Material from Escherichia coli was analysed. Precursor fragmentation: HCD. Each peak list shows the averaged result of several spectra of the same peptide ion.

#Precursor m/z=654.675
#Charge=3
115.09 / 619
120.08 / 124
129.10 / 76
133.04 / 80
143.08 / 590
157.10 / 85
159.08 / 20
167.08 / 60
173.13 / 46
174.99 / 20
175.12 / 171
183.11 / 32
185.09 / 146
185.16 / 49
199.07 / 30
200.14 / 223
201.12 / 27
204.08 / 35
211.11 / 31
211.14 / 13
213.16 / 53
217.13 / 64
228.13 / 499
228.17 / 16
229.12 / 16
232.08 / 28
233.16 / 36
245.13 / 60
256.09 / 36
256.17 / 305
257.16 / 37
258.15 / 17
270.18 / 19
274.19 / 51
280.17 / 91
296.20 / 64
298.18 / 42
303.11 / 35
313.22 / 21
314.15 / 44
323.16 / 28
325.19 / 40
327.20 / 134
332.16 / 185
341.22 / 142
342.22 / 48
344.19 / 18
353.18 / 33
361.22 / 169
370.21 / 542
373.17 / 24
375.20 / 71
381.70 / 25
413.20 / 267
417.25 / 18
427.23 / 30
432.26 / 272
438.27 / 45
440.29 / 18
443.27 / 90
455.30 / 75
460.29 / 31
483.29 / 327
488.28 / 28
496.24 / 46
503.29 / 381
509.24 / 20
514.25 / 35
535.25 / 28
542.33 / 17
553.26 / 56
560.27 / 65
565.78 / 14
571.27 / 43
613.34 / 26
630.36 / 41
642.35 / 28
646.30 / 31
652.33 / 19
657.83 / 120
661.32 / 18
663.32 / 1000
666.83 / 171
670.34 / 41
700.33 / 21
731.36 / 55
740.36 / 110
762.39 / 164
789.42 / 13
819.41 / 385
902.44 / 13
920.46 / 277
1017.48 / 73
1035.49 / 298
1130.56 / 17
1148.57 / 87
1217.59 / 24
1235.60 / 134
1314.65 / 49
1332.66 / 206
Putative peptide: (carb)-VLNIFPSIDTGVC(cam)AASVR 0.99
PTMs: carbamylation on the N-terminus and carbamidomethylation on C13
Monoisotopic mass: 1961.0040 Da
From protein: Thiol peroxidase (tpx, P0A862)
Order taken from the database: none
Ions assigned: 115.09 a1; 120.08 Imm-F; 129.10 int(GV-CO); 133.04 Imm-C(cam); 143.08 b1; 157.10 int(GV); 159.08 int(TG); 167.08 int(PS-H2O); 173.13 int(SI-CO); 175.12 y1; 183.11 int(SI-H2O); 185.09 int(PS); 200.14 int(LN-CO); 201.12 int(SI); 204.08 int(C(cam)A-CO); 217.13 int(FP-CO); 228.13 int(LN); 228.17 a2; 229.12 int(ID); 232.08 int(C(cam)A); 245.13 int(FP); 256.17 b2; 257.16 b2 iso1; 258.15 int(TGV); 274.19 y2; 280.17 int(PSI-H2O); 298.18 int(PSI); 303.11 int(C(cam)AA); 323.16 y6-H2O^2; 332.16 y6^2; 341.22 int(LNI); 342.22 a3; 344.19 y3-NH3; 353.18 b3-NH3; 361.22 y3; 370.21 b3; 373.17 int(DTGV); 375.20 int(NIF); 381.70 y7^2; 413.20 int(PSID); 432.26 y4; 455.30 a4; 483.29 b4; 488.28 int(LNIF); 503.29 y5; 509.24 y10-H2O^2; 514.25 int(PSIDT); 565.78 y11-H2O^2; 571.27 int(PSIDTG); 613.34 b5-NH3; 630.36 b5; 646.30 y6-NH3; 657.83 y13-H2O^2; 663.32 y6; 666.83 y13^2; 731.36 y14-H2O^2; 740.36 y14^2; 762.39 y7; 819.41 y8; 902.44 y9-H2O; 920.46 y9; 1017.48 y10-H2O; 1035.49 y10; 1130.56 y11-H2O; 1148.57 y11; 1217.59 y12-H2O; 1235.60 y12; 1314.65 y13-H2O; 1332.66 y13